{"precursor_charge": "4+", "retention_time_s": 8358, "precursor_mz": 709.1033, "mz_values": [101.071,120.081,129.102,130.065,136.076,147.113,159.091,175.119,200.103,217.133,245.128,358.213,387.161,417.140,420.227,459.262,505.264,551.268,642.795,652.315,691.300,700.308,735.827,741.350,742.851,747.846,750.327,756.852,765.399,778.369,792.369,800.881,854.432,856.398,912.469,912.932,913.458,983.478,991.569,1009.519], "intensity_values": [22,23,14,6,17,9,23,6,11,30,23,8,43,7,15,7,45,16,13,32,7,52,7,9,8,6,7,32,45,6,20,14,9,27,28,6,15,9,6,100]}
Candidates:
1) DRDPKEIEWDDLAQLPFLTMC(cam)IK [almost certain, 99%]
Mods: carbamidomethylation on C21
Molecular formula: C126H197N31O39S2
Share of listed intensity explained: 89%
Bond coverage: 16 of 22
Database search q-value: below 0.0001
Residues the ladder does not order: D1-D3, P4-E6, W9-D10, C21-I22
Ions assigned:
101.071  imm. Q
120.081  imm. F
129.102  y1-18
147.113  y1
159.091  imm. W
200.103  int. AQ
217.133  int. PF-28
245.128  int. PF
358.213  int. LPF
387.161  b3
417.140  int. WDD
420.227  y3
459.262  int. PFLT
505.264  y8(2+)
551.268  y4
642.795  b10(2+)
652.315  y5
691.300  b11-18(2+)
700.308  b11(2+)
741.350  b6
747.846  b12-18(2+)
750.327  int. PFLTMC(cam)
756.852  b12(2+)
765.399  y6
792.369  b13(2+)
854.432  b7
856.398  b14(2+)
912.469  y7
912.932  b15(2+)
983.478  b8
1009.519  y8

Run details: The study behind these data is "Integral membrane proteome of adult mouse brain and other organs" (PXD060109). Sample origin: Mus musculus. Sample details: genotype: wild type; material: intestine; extract: integral membrane fraction (carbonate-extracted); time: adult. Cleavage enzyme: trypsin.